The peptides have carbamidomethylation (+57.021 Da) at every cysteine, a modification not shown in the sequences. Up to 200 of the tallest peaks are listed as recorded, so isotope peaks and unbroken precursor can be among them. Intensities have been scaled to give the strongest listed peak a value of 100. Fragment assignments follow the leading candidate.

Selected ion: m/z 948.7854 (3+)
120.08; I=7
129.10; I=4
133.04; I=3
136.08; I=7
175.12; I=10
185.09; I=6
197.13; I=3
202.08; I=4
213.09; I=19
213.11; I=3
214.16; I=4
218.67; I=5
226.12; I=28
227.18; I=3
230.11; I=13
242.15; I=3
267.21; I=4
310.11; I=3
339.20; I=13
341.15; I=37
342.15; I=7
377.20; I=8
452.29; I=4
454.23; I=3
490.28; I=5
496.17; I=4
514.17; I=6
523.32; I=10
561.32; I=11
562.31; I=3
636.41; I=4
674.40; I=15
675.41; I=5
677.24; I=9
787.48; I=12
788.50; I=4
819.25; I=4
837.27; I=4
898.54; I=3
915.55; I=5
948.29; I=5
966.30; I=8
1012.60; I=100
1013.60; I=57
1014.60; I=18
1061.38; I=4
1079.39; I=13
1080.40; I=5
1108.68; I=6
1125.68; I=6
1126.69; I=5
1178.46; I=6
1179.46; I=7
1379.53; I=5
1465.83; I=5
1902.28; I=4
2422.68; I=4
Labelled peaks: 133.04 imm C(cam), 136.08 imm Y, 175.12 y1+, 185.09 int PD-CO, 202.08 int SN, 213.09 int PD, 214.16 int QI-CO, 226.12 int PQ, 227.18 int IL, 242.15 int QI, 339.20 int QIP, 341.15 int PDQ, 342.15 int PDQ isotope, 377.20 y3+, 452.29 int IPQI, 454.23 int PDQI, 490.28 y4+, 496.17 b4-H2O+, 514.17 b4+, 523.32 int PQILA, 561.32 y5+, 636.41 int PQILAI, 674.40 y6+, 677.24 b5+, 787.48 y7+, 819.25 b6-H2O+, 837.27 b6+, 915.55 y8+, 966.30 b7+, 1012.60 y9+, 1013.60 y9+ isotope, 1014.60 y9+ 2nd isotope, 1061.38 b8-H2O+, 1079.39 b8+, 1080.40 b8+ isotope, 1108.68 y10-NH3+, 1125.68 y10+, 1126.69 y10+ isotope, 1178.46 b9+, 1179.46 b9+ isotope, 1379.53 b11+, 1465.83 y13+
Interpretation: ECSHYCELVSNPDQIPQILAIAMR
Confidence: 99%
PTMs: only the fixed ones
Chemical formula: C121H194N34O39S3
Calculated monoisotopic mass: 2843.3405 Da
Precursor mass error: -2.1 ppm
Share of listed intensity explained: 88%
Backbone bonds with an ion: 16 of 23
From protein: Pyruvate dehydrogenase [ubiquinone] (poxB, B4F191)
Protein positions: 124-147
Species: Proteus mirabilis

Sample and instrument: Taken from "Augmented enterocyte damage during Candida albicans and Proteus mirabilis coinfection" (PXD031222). The study's record names Candida albicans and Proteus mirabilis HI4320. Conditions of this sample: strain: HI4320; medium: KBM cell culture medium; treatment: none (unconditioned medium); time: 5 h. Proteins were proteolysed with trypsin. The spectra were recorded on Q Exactive HF.